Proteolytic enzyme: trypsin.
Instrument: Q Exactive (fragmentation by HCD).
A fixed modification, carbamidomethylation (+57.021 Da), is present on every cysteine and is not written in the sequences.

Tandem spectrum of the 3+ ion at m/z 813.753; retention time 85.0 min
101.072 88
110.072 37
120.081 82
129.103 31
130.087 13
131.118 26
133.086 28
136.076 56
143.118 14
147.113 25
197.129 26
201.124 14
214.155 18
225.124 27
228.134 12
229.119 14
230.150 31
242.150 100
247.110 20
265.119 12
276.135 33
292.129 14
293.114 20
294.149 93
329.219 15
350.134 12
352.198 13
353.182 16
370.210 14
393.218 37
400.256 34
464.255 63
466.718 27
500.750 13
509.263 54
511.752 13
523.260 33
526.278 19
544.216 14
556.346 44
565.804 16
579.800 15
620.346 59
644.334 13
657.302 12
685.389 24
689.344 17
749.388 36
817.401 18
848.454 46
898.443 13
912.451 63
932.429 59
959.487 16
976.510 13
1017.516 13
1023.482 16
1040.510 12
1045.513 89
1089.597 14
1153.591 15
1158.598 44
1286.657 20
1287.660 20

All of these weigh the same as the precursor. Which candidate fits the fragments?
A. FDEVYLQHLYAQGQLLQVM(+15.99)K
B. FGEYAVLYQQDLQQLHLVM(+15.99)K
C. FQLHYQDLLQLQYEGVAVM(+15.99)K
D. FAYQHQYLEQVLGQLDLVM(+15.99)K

Which one? C, FQLHYQDLLQLQYEGVAVM(+15.99)K.

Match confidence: confident, 99%
Fragment assignments: 101.072 = Imm-Q | 110.072 = Imm-H | 120.081 = Imm-F | 129.103 = y1-H2O | 130.087 = y1-NH3 | 136.076 = Imm-Y | 147.113 = y1 | 201.124 = internal DL-CO | 214.155 = internal QL-CO | 228.134 = internal GVA | 229.119 = internal DL | 230.150 = y2-CH4SO | 242.150 = internal QL | 247.110 = internal VM(+15.99) | 265.119 = internal YE-CO | 276.135 = b2 | 292.129 = internal YQ | 293.114 = internal YE | 294.149 = y2 | 329.219 = y3-CH4SO | 350.134 = internal YEG | 370.210 = internal QLQ | 393.218 = y3 | 400.256 = y4-CH4SO | 464.255 = y4 | 466.718 = b7 2+ | 511.752 = y9-H2O 2+ | 523.260 = b8 2+ | 526.278 = b4 | 544.216 = internal HYQD | 556.346 = y6-CH4SO | 579.800 = b9 2+ | 620.346 = y6 | 685.389 = y7-CH4SO | 689.344 = b5 | 749.388 = y7 | 817.401 = b6 | 848.454 = y8-CH4SO | 912.451 = y8 | 932.429 = b7 | 976.510 = y9-CH4SO | 1017.516 = a8 | 1023.482 = y9-NH3 | 1040.510 = y9 | 1045.513 = b8 | 1089.597 = y10-CH4SO | 1153.591 = y10 | 1158.598 = b9 | 1286.657 = b10 | 1287.660 = b10 isotope